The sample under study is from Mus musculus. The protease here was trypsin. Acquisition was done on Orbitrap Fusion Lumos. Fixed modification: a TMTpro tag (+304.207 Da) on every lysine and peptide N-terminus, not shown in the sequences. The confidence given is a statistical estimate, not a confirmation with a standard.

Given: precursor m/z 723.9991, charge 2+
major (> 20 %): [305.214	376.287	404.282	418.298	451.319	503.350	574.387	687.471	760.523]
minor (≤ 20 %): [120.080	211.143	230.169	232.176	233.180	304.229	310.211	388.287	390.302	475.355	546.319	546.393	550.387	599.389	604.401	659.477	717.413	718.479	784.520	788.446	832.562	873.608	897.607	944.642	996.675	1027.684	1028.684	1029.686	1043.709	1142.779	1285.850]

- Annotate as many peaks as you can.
  * 451.32 = y1 +K
* 550.39 = y2 +V
* 760.52 = y4 +PL
* 873.61 = y5 +L
* 944.64 = y6 +A
* 1043.71 = y7 +V
* 404.28 = b1 +V
* 503.35 = b2 +V
* 574.39 = b3 +A
* 687.47 = b4 +L
* 784.52 = b5 +P
* 897.61 = b6 +L
* 996.68 = b7 +V
* 376.29 = a1
* 475.36 = a2
* 546.39 = a3
* 659.48 = a4
* 211.14 = int LP
* 310.21 = int PLV
* 305.21 = cleaved tag

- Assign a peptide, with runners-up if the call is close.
  VVALPLVK
Estimated confidence: 0.99

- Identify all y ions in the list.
  y1, y2, y4, y5, y6 and y7.

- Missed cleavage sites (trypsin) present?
  None were missed.

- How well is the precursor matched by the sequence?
  The error is +0.4 ppm relative to the theoretical m/z of 723.9988.

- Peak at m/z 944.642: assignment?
  m/z: 944.642 | Ion: y6 | Description: the last 6 residues (ALPLVK), charge 1+